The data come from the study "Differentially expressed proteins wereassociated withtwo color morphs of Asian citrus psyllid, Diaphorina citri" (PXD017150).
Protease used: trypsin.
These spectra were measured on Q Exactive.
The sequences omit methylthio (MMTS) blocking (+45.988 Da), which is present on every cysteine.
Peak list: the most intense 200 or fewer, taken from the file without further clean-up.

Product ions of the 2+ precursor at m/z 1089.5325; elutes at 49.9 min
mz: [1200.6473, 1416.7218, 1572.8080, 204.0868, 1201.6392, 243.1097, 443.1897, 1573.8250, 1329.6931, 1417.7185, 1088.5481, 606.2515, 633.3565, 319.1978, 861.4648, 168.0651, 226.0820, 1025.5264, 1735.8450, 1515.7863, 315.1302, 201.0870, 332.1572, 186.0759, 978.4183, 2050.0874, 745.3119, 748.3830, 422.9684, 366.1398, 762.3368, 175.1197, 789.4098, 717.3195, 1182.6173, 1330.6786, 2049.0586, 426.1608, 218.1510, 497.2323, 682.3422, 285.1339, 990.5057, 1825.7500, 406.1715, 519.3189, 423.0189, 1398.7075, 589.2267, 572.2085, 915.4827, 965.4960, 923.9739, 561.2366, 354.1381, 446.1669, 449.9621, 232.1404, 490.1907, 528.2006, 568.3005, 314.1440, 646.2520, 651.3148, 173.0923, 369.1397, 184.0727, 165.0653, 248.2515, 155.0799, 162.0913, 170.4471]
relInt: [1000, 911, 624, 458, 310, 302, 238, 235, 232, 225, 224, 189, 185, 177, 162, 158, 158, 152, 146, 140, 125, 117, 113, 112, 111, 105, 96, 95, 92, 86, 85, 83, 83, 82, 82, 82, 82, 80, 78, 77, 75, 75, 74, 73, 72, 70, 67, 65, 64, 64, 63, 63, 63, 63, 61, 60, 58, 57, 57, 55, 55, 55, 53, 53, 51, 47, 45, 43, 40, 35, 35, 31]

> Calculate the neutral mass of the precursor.
2177.050 Da, the result of (m/z minus 1.00728) times 2.

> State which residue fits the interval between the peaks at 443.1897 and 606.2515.
Subtraction gives 163.0618, which matches the residue mass of tyrosine (Y) (163.0633).

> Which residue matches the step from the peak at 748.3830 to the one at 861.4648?
A difference of 113.0818 is observed; it matches leucine or isoleucine (L/I), residue mass 113.0841.

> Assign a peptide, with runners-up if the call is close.
AENQYGVSEPLELDNSITAK
Posterior probability: 0.99

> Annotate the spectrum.
173.0923 → a2
201.0870 → b2
218.1510 → y2
243.1097 → NQ internal
315.1302 → b3
319.1978 → y3
406.1715 → NQY internal
426.1608 → b4-NH3
443.1897 → b4
519.3189 → y5
568.3005 → PLELD internal
589.2267 → b5-NH3
606.2515 → b5
633.3565 → y6
646.2520 → b6-NH3
682.3422 → PLELDN internal
745.3119 → b7-NH3
748.3830 → y7
762.3368 → b7
861.4648 → y8
978.4183 → b9
990.5057 → y9
1200.6473 → y11
1329.6931 → y12
1398.7075 → y13-H2O
1416.7218 → y13
1417.7185 → y13 isotope
1515.7863 → y14
1572.8080 → y15

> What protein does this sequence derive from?
Twitchin-like (LOC103512724, A0A3Q0J0B8), residues 87 to 106 (other genes whose proteins hold it: 1).

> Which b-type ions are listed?
b2, b3, b4, b5, b7 and b9.